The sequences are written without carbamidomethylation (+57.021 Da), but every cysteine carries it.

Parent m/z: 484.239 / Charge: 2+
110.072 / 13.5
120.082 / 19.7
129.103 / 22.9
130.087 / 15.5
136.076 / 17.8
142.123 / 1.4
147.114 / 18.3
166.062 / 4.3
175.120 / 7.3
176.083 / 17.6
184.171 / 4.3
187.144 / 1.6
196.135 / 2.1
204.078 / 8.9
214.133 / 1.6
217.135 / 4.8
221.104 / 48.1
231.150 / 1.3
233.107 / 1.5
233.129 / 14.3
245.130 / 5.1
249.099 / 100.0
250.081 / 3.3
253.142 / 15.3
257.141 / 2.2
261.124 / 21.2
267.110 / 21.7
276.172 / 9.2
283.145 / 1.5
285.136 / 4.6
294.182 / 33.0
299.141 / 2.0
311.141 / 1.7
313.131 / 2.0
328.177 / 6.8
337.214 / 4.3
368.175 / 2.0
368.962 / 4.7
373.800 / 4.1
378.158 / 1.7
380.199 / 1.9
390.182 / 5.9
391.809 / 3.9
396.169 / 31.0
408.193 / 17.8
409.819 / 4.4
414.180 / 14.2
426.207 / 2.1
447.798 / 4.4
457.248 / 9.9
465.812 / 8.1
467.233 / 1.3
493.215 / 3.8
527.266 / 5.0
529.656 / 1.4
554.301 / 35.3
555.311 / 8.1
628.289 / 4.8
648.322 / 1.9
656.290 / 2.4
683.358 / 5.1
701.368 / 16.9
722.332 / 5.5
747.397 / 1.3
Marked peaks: 110.07 imm. H, 120.08 imm. F, 129.10 y1-H2O, 130.09 y1-NH3, 136.08 imm. Y, 147.11 y1, 217.14 internal-FP-CO, 233.13 internal-PY-CO, 245.13 internal-FP, 249.10 b2-H2O, 257.14 internal-HF-CO, 261.12 internal-PY, 267.11 b2, 276.17 y2-H2O, 283.15 internal-YF-CO, 285.14 internal-HF, 294.18 y2, 311.14 internal-YF, 396.17 b3-H2O, 408.19 internal-FPY, 414.18 b3, 457.25 y3, 554.30 y4, 656.29 b5-H2O, 701.37 y5
Possible identities:
- EHFPYFK [almost certain]
Mods: none; Elemental formula: C49H62N10O11; Cleavages seen: 5 of 6; Measured neutral mass: 966.463 Da; Order not shown by the fragments: E1-H2

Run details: The origin of the sample is Homo sapiens. The fragmentation method was HCD.